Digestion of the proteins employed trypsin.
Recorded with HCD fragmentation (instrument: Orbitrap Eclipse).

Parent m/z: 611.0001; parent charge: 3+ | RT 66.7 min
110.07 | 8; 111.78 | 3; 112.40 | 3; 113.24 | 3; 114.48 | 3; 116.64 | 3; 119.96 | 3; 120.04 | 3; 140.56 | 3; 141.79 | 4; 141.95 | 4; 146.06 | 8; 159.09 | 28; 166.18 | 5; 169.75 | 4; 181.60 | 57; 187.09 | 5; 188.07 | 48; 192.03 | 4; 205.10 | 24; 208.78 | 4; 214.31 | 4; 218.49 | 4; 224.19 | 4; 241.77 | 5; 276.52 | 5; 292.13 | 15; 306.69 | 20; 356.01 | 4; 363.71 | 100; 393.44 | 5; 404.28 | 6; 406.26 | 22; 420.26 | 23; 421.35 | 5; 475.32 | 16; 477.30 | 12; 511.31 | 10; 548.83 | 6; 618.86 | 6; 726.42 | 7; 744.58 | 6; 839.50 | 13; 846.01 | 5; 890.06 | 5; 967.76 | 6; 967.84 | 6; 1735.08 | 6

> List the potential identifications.
[+304.2071]-VAHNILSGASWVSW
Estimated confidence: very high, 99%

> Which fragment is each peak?
205.10 [y1 +W], 292.13 [y2 +S], 404.28 [b1 +[+304.2071]-V], 475.32 [b2 +A], 306.69 [b3++ +H], 726.42 [b4 +N], 363.71 [b4++], 839.50 [b5 +I], 420.26 [b5++], 548.83 [b8++ +LSG], 187.09 [y1-H2O], 511.31 [b7-H2O++], 618.86 [b10-H2O++], 110.07 [imm H], 159.09 [imm W]

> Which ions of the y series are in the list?
y1 and y2.